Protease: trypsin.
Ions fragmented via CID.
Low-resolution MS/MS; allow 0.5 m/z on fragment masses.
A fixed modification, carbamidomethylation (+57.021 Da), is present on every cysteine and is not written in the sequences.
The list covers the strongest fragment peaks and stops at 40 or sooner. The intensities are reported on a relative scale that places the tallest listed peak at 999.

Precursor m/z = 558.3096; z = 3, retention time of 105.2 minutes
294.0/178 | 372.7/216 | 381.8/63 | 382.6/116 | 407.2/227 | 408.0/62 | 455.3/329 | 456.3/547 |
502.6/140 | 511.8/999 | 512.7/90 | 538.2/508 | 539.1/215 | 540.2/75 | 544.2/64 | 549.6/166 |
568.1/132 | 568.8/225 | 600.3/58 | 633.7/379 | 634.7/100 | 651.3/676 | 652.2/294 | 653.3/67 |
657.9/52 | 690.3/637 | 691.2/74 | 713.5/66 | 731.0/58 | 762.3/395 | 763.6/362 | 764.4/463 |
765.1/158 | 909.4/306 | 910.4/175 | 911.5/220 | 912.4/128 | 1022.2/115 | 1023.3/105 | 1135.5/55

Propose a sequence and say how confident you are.
RLDFTEFLLMIFK
Confidence in the match: 90%
Runners-up: RLDFTEFILMIFK, 10%
The sequence fits with Ile and with Leu.

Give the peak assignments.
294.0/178 [y2] | 372.7/216 [b6-H2O(2+)] | 381.8/63 [b6(2+)] | 382.6/116 [y6(2+)] | 407.2/227 [y3] | 408.0/62 [y3 M+1] | 455.3/329 [b7(2+)] | 456.3/547 [y7(2+)] |
502.6/140 [b8-H2O(2+)] | 511.8/999 [b8(2+)] | 512.7/90 [?] | 538.2/508 [y4] | 539.1/215 [y4 M+1] | 540.2/75 [?] | 544.2/64 [?] | 549.6/166 [?] |
568.1/132 [b9(2+)] | 568.8/225 [?] | 600.3/58 [?] | 633.7/379 [b10(2+)] | 634.7/100 [?] | 651.3/676 [y5] | 652.2/294 [y5 M+1] | 653.3/67 [?] |
657.9/52 [?] | 690.3/637 [b11(2+)] | 691.2/74 [?] | 713.5/66 [?] | 731.0/58 [?] | 762.3/395 [b6] | 763.6/362 [b12(2+)] | 764.4/463 [y6] |
765.1/158 [?] | 909.4/306 [b7] | 910.4/175 [b7 M+1] | 911.5/220 [y7] | 912.4/128 [y7 M+1] | 1022.2/115 [?] | 1023.3/105 [?] | 1135.5/55 [b9]

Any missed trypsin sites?
Yes, 1; the enzyme did not cut after R1.